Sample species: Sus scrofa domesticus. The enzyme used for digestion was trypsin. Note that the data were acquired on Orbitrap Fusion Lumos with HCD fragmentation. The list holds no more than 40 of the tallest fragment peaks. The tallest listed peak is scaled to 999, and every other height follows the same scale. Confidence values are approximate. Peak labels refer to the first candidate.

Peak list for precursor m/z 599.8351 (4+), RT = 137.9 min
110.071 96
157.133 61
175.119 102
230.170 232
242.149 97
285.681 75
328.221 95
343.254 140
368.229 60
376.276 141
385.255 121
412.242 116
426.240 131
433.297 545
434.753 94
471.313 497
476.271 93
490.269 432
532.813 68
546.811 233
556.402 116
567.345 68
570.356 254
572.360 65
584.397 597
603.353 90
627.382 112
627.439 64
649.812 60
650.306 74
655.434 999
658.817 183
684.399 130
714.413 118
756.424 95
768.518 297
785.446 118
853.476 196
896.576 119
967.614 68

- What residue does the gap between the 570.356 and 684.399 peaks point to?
  With a residue mass of 114.043, asparagine (N) matches the gap of 114.043.

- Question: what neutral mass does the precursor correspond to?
  It comes to 2395.311 Da, via (m/z − 1.00728) × 4.

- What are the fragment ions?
    376.276 y1
  433.297 y2
  570.356 y3
  285.681 y3^2
  684.399 y4
  785.446 y5
  658.817 y10^2
  343.254 b1
  471.313 b2
  584.397 b3
  655.434 b4
  768.518 b5
  896.576 b6
  967.614 b7
  649.812 y10-H2O^2
  650.306 y10-NH3^2
  556.402 a3
  627.439 a4
  242.149 QL internal
  110.071 imm. H
  230.170 cleaved tag

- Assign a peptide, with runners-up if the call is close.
  [TMT6plex]-LQLALQALGSEEETNHGK[TMT6plex]
Match confidence: 99%

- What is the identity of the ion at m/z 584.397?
  Identity of m/z 584.397: b3 - the first 3 residues (LQL), charge 1+.